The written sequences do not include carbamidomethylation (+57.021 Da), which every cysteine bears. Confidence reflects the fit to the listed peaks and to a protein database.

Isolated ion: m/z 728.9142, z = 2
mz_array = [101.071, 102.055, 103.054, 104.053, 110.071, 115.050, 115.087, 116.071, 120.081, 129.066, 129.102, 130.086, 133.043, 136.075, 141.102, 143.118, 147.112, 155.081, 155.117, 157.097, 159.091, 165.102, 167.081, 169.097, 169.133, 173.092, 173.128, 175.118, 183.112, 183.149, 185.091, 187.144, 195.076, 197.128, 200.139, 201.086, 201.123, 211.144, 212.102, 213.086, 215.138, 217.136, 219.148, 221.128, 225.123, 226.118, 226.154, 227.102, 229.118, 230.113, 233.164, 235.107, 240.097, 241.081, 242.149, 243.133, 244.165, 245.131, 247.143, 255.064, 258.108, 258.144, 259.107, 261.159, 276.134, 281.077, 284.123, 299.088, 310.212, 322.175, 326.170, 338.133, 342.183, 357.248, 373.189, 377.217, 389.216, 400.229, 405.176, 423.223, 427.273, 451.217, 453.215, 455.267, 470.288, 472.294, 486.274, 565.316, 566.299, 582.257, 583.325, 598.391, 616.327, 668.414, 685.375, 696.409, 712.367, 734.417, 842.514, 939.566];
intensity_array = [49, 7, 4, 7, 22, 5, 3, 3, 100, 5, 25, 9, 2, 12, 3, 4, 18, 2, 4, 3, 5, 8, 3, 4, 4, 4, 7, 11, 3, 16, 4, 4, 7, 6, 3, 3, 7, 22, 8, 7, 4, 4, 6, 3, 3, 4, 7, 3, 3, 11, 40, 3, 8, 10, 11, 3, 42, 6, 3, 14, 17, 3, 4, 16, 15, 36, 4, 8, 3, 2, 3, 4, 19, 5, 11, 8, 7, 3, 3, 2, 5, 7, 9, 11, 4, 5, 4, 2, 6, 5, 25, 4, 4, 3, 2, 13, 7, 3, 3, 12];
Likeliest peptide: LFQEPLMLQIPK, high
Precursor error: -1.4 ppm; Intensity explained: 48%; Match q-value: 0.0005; Species: Rattus norvegicus; Measured neutral mass: 1455.814 Da; Residues whose order the peaks leave open: L1-F2, L6-M7, L8-Q9
Peak assignments: Q immonium = 101.07, E immonium = 102.06, M immonium = 104.05, F immonium = 120.08, y1-H2O+ = 129.10, y1-NH3+ = 130.09, y1+ = 147.11, y2-H2O+ = 226.15, a2+ = 233.16, y2+ = 244.17, b2+ = 261.16, internal PLM = 342.18, y3+ = 357.25, internal MLQ = 373.19, b3+ = 389.22, internal FQE = 405.18, internal PLML = 455.27, y8++ = 470.29, internal LMLQ = 486.27, internal PLMLQ = 583.33, y5+ = 598.39, internal PLMLQI = 696.41, y7+ = 842.51, y8+ = 939.57

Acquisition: The sample was prepared from Rattus norvegicus. Conditions of this sample: method: nanoLC-MS/MS, data-dependent acquisition, label-free. Proteins were digested with trypsin.